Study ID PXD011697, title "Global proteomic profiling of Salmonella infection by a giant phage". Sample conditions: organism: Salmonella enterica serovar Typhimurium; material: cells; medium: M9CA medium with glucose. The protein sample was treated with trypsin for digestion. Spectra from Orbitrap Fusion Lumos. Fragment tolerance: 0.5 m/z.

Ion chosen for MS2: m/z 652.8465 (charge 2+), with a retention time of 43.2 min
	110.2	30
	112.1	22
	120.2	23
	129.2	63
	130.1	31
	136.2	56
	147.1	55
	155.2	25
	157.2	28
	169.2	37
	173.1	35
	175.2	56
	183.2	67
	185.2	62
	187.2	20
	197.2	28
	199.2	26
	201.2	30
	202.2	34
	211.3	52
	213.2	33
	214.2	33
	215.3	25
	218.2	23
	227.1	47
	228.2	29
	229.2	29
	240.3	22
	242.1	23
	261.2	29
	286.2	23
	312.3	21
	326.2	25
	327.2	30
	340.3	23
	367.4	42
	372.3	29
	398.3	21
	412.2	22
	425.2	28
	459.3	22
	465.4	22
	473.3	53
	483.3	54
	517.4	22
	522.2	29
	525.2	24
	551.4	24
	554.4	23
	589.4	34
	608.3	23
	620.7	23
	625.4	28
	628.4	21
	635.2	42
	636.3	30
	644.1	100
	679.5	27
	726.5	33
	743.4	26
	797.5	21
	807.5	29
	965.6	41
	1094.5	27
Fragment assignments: 147.1 -> y1 +K; 261.2 -> y3 +GG; 473.3 -> y5 +PD; 726.5 -> y8 +GPV; 797.5 -> y9 +A; 965.6 -> y11 +PA; 483.3 -> y11 2+; 1094.5 -> y12 +E; 211.3 -> b2 +IP; 340.3 -> b3 +E; 129.2 -> y1-H2O; 187.2 -> y2-NH3; 554.4 -> y6-H2O; 183.2 -> a2; 312.3 -> a3; 551.4 -> a6; 644.1 -> precursor-H2O 2+
ID: IPEPAAGPVPDGGK
ID confidence: secure, 99%
Other possibilities: none close
Mods: none; Precursor error: +0.9 ppm; Explained intensity: 33%; Cleavages seen: 7 of 13; Observed mass: 1303.678 Da